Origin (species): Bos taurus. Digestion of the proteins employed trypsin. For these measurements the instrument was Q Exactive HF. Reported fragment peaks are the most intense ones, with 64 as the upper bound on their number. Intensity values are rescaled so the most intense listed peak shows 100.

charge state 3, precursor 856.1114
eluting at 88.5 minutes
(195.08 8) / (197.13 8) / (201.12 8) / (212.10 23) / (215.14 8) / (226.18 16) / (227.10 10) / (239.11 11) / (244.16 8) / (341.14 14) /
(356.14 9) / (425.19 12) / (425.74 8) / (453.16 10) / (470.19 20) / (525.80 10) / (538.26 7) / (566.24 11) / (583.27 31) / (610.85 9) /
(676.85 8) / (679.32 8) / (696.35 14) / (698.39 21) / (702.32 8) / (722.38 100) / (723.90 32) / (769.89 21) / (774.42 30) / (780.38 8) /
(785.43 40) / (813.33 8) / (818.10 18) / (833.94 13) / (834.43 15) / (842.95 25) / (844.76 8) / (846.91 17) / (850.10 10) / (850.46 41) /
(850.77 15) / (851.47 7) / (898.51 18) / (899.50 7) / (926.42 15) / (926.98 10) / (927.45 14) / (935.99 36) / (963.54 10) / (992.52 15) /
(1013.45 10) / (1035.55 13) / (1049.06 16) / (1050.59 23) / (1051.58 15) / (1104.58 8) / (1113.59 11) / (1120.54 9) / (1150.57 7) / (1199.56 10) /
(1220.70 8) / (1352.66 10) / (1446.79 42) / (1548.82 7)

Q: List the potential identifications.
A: NPEELIWHTPEGISIKPLYSSR (confidence 99%)

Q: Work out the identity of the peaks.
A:
y6: 722.38
y13: 1446.79
precursor-NH3+++: 850.46
y16++: 935.99
y13++: 723.90
b5: 583.27
y14++: 774.42
y15++: 842.95
y9: 1050.59
b2: 212.10
b4: 470.19
y21+++: 818.10
y18++: 1049.06
y15-NH3++: 834.43
y17++: 992.52
b3: 341.14
b6: 696.35
y15-H2O++: 833.94
int(HT): 239.11
y19++: 1113.59
b5-NH3: 566.24
y16-H2O++: 926.98
int(PE): 227.10
b10-H2O: 1199.56
y9++: 525.80
precursor-H2O+++: 850.10
b4-NH3: 453.16
y11++: 610.85
b9: 1120.54
int(PEE): 356.14
b6-NH3: 679.32
b12++: 702.32
y7++: 425.74
y19-H2O++: 1104.58
b2-NH3: 195.08
y11: 1220.70
int(IS): 201.12